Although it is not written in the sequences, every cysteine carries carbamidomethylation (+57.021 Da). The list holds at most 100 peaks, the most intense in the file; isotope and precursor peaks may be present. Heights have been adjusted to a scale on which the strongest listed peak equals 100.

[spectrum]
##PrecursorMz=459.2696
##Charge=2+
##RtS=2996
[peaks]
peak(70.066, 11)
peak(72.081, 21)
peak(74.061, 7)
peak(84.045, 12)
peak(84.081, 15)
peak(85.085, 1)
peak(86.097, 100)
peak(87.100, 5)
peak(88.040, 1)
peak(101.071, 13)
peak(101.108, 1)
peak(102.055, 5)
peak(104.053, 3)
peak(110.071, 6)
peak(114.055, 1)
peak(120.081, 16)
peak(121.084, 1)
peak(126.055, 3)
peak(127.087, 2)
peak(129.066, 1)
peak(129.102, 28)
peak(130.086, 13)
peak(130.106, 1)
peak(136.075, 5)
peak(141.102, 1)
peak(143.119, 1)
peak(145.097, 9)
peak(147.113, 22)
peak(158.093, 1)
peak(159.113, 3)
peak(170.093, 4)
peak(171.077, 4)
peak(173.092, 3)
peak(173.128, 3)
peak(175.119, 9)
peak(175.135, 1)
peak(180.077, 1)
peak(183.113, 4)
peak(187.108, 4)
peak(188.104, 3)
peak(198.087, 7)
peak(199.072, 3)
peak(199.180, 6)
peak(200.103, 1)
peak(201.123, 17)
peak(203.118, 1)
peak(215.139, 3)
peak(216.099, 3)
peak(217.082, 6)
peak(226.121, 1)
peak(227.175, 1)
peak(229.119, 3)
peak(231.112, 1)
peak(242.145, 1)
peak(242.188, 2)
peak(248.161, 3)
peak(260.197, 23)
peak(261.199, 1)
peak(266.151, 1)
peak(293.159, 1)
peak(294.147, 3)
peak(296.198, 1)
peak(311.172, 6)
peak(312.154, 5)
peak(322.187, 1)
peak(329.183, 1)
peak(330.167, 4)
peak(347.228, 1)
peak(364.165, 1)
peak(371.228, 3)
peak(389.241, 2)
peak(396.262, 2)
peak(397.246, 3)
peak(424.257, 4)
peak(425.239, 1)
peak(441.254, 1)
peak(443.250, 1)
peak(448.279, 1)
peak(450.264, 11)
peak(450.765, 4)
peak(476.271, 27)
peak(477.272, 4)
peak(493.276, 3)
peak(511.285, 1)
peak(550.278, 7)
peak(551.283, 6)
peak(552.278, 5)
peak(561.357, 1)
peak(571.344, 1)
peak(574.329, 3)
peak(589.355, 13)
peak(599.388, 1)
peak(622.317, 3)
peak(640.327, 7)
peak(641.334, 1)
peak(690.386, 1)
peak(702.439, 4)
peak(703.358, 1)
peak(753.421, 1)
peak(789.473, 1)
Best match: QSLISELK (99%)
Formula: C40H72N10O14
Theoretical neutral mass: 916.5229 Da
Bonds covered: 7 of 7
Measured neutral mass: 916.525 Da
Matched peaks: 147.113 = y1 | 260.197 = y2 | 389.241 = y3 | 476.271 = y4 | 589.355 = y5 | 702.439 = y6 | 789.473 = y7 | 216.099 = b2 | 329.183 = b3 | 129.102 = y1-H2O | 130.086 = y1-NH3 | 242.188 = y2-H2O | 371.228 = y3-H2O | 571.344 = y5-H2O | 198.087 = b2-H2O | 199.072 = b2-NH3 | 311.172 = b3-H2O | 312.154 = b3-NH3 | 424.257 = b4-H2O | 425.239 = b4-NH3 | 511.285 = b5-H2O | 640.327 = b6-H2O | 753.421 = b7-H2O | 101.071 = a1 | 188.104 = a2 | 450.264 = prec-H2O 2+ | 173.128 = int SL-CO | 183.113 = int SL-H2O | 199.180 = int LI-CO | 201.123 = int SL | 217.082 = int SE | 227.175 = int LI | 330.167 = int ISE | 443.250 = int LISE | 84.045 = imm. E-H2O | 84.081 = imm. K-NH3 | 86.097 = imm. L/I | 101.108 = imm. K | 102.055 = imm. E | 85.085 = imm. K-NH3 isotope | 87.100 = imm. L/I isotope | 130.106 = y1-H2O isotope | 261.199 = y2 isotope | 450.765 = prec-H2O 2+ isotope | 477.272 = y4 isotope | 641.334 = b6-H2O isotope

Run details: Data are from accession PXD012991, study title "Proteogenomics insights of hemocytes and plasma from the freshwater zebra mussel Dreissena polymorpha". The sample was taken from Dreissena polymorpha. Proteins were subjected to digestion with trypsin. Spectra were acquired on Q Exactive.